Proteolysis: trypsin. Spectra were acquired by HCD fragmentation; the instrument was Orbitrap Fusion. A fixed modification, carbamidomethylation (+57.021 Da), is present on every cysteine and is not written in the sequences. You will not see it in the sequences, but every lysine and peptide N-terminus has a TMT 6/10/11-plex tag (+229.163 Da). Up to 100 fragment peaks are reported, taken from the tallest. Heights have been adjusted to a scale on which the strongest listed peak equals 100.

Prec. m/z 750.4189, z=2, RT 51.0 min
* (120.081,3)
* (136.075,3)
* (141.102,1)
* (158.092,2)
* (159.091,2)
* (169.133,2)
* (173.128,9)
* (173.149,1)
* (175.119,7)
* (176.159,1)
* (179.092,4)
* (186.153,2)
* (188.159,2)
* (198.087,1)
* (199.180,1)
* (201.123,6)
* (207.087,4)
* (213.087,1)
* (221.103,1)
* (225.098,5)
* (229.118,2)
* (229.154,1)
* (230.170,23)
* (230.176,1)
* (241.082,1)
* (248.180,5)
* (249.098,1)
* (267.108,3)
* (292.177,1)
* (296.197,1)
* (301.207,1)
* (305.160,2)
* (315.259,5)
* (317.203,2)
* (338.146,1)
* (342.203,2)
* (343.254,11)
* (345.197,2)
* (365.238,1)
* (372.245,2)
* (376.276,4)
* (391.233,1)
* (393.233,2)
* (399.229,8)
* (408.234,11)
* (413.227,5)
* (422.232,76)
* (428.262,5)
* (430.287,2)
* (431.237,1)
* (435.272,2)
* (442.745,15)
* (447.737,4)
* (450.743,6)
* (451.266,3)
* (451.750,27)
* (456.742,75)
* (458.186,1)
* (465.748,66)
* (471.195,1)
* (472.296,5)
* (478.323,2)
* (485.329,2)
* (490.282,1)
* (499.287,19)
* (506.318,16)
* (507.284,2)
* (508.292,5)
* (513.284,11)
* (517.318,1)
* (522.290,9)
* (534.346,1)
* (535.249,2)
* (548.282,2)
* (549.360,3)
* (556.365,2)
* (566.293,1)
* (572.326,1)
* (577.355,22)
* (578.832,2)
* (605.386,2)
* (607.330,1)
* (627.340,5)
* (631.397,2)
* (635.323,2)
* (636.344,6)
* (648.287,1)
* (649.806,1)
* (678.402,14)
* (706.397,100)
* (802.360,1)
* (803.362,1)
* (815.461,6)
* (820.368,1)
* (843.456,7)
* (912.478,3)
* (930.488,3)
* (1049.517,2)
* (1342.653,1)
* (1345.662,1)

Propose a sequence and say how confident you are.
LYAEHSLLDLP
Probability correct: 99%

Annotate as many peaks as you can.
imm Y = 136.075 | int. SL-CO = 173.128 | int. SL = 201.123 | int. HS-H2O = 207.087 | int. HS = 225.098 | int. LD = 229.118 | y2 = 229.154 | cleaved tag = 230.170 | int. EH-H2O = 249.098 | int. EH = 267.108 | a1 = 315.259 | int. AEH = 338.146 | int. LLD = 342.203 | b1 = 343.254 | b5-H2O++ = 413.227 | b5++ = 422.232 | int. HSLL = 451.266 | b6-H2O++ = 456.742 | b6++ = 465.748 | a2 = 478.323 | b2 = 506.318 | b7-H2O++ = 513.284 | b7++ = 522.290 | a3 = 549.360 | b3 = 577.355 | b8++ = 578.832 | b9-H2O++ = 627.340 | b9++ = 636.344 | a4 = 678.402 | b4 = 706.397 | a5 = 815.461 | b5 = 843.456 | b6-H2O = 912.478 | b6 = 930.488

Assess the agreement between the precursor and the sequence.
theoretical_mz=750.4190; error=-0.1 ppm.

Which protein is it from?
Ceramide-1-phosphate transfer protein (Cptp, Q5XIS2), residues 206 to 216.

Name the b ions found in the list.
b1, b2, b3, b4, b5, b6, b7, b8 and b9.